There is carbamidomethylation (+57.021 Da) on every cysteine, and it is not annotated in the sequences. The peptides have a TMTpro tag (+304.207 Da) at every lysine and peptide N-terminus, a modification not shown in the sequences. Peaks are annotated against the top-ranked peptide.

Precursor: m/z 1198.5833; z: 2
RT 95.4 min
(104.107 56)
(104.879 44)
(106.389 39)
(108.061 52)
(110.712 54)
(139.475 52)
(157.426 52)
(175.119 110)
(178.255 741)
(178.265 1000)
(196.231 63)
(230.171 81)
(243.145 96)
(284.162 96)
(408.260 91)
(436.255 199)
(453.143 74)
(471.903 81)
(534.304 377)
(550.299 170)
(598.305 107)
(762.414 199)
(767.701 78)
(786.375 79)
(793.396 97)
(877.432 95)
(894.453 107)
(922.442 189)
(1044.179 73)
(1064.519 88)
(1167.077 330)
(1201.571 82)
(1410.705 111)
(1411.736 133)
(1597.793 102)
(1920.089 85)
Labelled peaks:
y4-64: 534.30
b1: 436.26
y6-64: 762.41
b5: 922.44
b2: 550.30
y1: 175.12
y4: 598.31
b4: 793.40
a1: 408.26
Assignment: MNWGEPIHWDLDM[Oxidation]YIR
Estimated probability: 90%
Modified residues: oxidation on M13
Monoisotopic mass: 2395.1414 Da
Mass error: +4.4 ppm
Matched intensity: 28%
Bonds covered: 6 of 15
Observed mass: 2395.152 Da
Order not shown by the fragments: W3-G4, P6-D12, M13-I15

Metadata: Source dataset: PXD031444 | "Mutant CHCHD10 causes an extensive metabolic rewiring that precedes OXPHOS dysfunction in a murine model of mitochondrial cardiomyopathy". Sample origin: Mus musculus. Experimental condition: material: heart. Proteolysis was carried out with trypsin. Acquisition: HCD on Orbitrap Fusion Lumos.